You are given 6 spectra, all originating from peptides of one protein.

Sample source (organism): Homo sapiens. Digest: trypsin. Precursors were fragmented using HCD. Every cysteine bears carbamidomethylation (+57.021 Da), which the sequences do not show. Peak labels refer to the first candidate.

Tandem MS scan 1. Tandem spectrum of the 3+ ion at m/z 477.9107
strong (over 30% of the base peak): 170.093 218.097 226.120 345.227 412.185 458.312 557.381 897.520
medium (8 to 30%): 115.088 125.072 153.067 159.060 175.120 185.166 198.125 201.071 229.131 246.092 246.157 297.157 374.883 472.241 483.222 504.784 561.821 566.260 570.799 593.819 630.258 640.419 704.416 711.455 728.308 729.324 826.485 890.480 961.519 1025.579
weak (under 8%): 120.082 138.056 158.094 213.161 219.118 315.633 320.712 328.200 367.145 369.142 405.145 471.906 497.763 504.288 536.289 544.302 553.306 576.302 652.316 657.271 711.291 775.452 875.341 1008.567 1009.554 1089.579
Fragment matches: y1+ at 175.120, y2+ at 246.157, y3+ at 345.227, y4+ at 458.312, y5+ at 557.381, y6+ at 704.416, y7+ at 775.452, y8+ at 890.480, y9+ at 961.519, y10+ at 1089.579, y11++ at 593.819, b2+ at 246.092, b6+ at 657.271, b7+ at 728.308, b8+ at 875.341, y1-NH3+ at 158.094, y2-NH3+ at 229.131, y3-NH3+ at 328.200, y6-CH4SO+ at 640.419, y7-CH4SO+ at 711.455, y8-CH4SO+ at 826.485, y9-CH4SO+ at 897.520, y10-CH4SO+ at 1025.579, y10-H2O++ at 536.289, y11-CH4SO++ at 561.821, a2+ at 218.097, parent-H2O+++ at 471.906, internal-VL-CO at 185.166, internal-PQ-CO at 198.125, internal-VL at 213.161, internal-PQ at 226.120, internal-PQA at 297.157, internal-ADAM[Oxidation] at 405.145, internal-PQAD at 412.185, internal-PQADA at 483.222, internal-PQADAM[Oxidation] at 630.258, parent-H2O+++ iso1 at 472.241
Candidates:
- NMPQADAM[Oxidation]VLVAR: 0.99

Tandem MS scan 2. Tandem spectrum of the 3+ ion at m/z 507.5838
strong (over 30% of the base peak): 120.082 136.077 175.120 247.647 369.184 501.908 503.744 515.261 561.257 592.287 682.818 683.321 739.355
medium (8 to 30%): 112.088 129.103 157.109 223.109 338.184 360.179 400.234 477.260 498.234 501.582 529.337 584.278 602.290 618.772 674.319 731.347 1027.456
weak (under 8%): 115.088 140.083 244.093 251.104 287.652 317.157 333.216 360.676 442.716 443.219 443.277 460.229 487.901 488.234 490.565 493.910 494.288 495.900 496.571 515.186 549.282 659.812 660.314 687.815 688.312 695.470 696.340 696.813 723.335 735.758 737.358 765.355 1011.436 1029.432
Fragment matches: y1+ at 175.120, y2+ at 338.184, y3+ at 494.288, y3++ at 247.647, y6++ at 460.229, y7++ at 503.744, y8++ at 561.257, y9++ at 618.772, y10++ at 682.818, b3+ at 400.234, b4+ at 515.261, b5+ at 602.290, b6+ at 765.355, b8+ at 1027.456, b9++ at 592.287, y1-H2O+ at 157.109, y3-NH3+ at 477.260, y5-NH3+ at 739.355, b4-NH3+ at 498.234, b5-H2O+ at 584.278, a6+ at 737.358, parent-H2O+++ at 501.582, parent-NH3+++ at 501.908, internal-SY-CO at 223.109, internal-SY at 251.104, imm. R-NH3 at 112.088, imm. F at 120.082, imm. Y at 136.077, y10++ iso1 at 683.321
Candidates:
- RKDDSYFDRYR: 0.99

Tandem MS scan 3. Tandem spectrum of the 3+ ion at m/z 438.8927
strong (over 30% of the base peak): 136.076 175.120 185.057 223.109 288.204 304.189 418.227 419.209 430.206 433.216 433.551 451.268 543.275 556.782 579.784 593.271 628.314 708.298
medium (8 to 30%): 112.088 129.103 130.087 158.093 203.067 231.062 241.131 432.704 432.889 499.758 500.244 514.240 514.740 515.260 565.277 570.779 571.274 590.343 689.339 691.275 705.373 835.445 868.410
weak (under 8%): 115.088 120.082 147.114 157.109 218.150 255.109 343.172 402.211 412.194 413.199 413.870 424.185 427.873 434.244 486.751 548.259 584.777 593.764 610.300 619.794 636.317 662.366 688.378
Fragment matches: y1+ at 175.120, y2+ at 288.204, y3+ at 451.268, y4++ at 304.189, y7++ at 486.751, y8++ at 515.260, y9++ at 579.784, b3+ at 343.172, b4+ at 430.206, b5+ at 593.271, b6+ at 708.298, b7++ at 432.704, b8++ at 514.240, b9++ at 570.779, y1-H2O+ at 157.109, y1-NH3+ at 158.093, y3-NH3+ at 434.244, y4-NH3+ at 590.343, y5-NH3+ at 705.373, y9-NH3++ at 571.274, b4-H2O+ at 412.194, b6-NH3+ at 691.275, b7-NH3++ at 424.185, a4+ at 402.211, a5+ at 565.277, parent-H2O+++ at 432.889, parent-NH3+++ at 433.216, imm. R-NH3 at 112.088, imm. Y at 136.076, parent-NH3+++ iso1 at 433.551, b8++ iso1 at 514.740
Candidates:
- REGSYDRYLR: 0.99

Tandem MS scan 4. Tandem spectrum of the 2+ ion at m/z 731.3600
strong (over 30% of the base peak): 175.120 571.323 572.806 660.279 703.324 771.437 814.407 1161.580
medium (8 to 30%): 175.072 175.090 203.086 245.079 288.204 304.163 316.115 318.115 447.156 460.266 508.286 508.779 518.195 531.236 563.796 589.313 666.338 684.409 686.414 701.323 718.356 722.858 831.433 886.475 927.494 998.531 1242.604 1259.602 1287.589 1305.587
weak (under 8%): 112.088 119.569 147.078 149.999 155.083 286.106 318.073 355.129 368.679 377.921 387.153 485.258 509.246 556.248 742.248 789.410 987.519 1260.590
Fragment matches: y1+ at 175.120, y2+ at 304.163, y3+ at 460.266, y4+ at 589.313, y5+ at 718.356, y6+ at 831.433, y8++ at 508.286, y9++ at 572.806, b2+ at 203.086, b3+ at 318.115, b4+ at 447.156, b5+ at 518.195, b11+ at 1287.589, y5-NH3+ at 701.323, y6-NH3+ at 814.407, y7-NH3+ at 927.494, y8-NH3+ at 998.531, y9-H2O++ at 563.796, y10-NH3+ at 1242.604, a2+ at 175.090, a11+ at 1259.602, parent-NH3++ at 722.858, internal-DE at 245.079, internal-ADE at 316.115, internal-ADEA at 387.153, imm. R-NH3 at 112.088
Candidates:
- MADEAILQ[Deamidated]ERER: 0.99

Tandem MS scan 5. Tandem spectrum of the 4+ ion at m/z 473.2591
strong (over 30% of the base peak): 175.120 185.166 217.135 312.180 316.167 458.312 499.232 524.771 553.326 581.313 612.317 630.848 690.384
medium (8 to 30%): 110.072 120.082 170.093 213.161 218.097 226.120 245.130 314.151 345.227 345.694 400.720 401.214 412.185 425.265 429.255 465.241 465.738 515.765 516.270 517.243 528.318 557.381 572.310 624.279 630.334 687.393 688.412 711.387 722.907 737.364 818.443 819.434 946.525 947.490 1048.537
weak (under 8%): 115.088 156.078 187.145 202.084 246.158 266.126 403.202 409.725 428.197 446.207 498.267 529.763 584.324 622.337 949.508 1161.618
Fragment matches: y1+ at 175.120, y2+ at 312.180, y3+ at 425.265, y4+ at 553.326, y5+ at 690.384, y5++ at 345.694, y6+ at 818.443, y6++ at 409.725, y7+ at 947.490, y8+ at 1048.537, y8++ at 524.771, y9+ at 1161.618, y9++ at 581.313, y10++ at 630.848, y11++ at 687.393, y12++ at 722.907, b3+ at 202.084, b5+ at 446.207, b6+ at 517.243, b7+ at 630.334, y6-NH3++ at 401.214, y7-NH3++ at 465.738, y8-H2O++ at 515.765, y9-H2O++ at 572.310, y10-NH3++ at 622.337, b5-H2O+ at 428.197, b6-H2O+ at 499.232, b7-H2O+ at 612.317, b8-H2O+ at 711.387, internal-IV-CO at 185.166, internal-IV at 213.161, internal-PF-CO at 217.135, internal-PF at 245.130, internal-QH at 266.126, internal-PFA at 316.167, internal-SPFA at 403.202, internal-PFAI at 429.255, internal-HQIH at 516.270, internal-PFAIV at 528.318, imm. H at 110.072, imm. F at 120.082
Candidates:
- GGSPFAIVITQ[Deamidated]QHQIHR: 0.95
- GGSPFAIVITQQ[Deamidated]HQIHR: 0.05
The doubt is over which residue is modified.

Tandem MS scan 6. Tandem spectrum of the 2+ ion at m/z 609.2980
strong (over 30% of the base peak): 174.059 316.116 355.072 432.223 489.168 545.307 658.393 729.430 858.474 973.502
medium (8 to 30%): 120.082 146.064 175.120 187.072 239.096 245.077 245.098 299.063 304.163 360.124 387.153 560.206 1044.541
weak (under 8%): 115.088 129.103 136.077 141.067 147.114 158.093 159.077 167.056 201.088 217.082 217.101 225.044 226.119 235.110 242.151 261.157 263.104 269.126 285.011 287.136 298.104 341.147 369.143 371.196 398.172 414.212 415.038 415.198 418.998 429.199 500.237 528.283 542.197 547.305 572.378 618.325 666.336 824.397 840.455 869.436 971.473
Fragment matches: y1+ at 175.120, y2+ at 304.163, y3+ at 432.223, y4+ at 545.307, y5+ at 658.393, y6+ at 729.430, y7+ at 858.474, y8+ at 973.502, y9+ at 1044.541, b1+ at 174.059, b2+ at 245.098, b3+ at 360.124, b4+ at 489.168, b5+ at 560.206, y1-NH3+ at 158.093, y2-NH3+ at 287.136, y3-H2O+ at 414.212, y3-NH3+ at 415.198, y4-NH3+ at 528.283, y7-H2O+ at 840.455, b5-H2O+ at 542.197, a1+ at 146.064, a2+ at 217.101, internal-AD-CO at 159.077, internal-AD at 187.072, internal-EA at 201.088, internal-DE-CO at 217.082, internal-LQ at 242.151, internal-DE at 245.077, internal-ADE-H2O at 298.104, internal-ADE at 316.116, internal-LQE at 371.196, internal-ADEA at 387.153, internal-DEAI at 429.199
Candidates:
- [Acetyl]-MADEAILQER: 0.99

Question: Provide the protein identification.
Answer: Nuclear receptor coactivator 5 (NCOA5, Q9HCD5).

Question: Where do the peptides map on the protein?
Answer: REGSYDRYLR (123-132), RKDDSYFDRYR (139-149), GGSPFAIVITQQHQIHR (248-264), NMPQADAMVLVAR (280-292), MADEAILQER (316-325), MADEAILQERER (316-327).

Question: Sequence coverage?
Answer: Sequence coverage: 63/579 residues, 11%.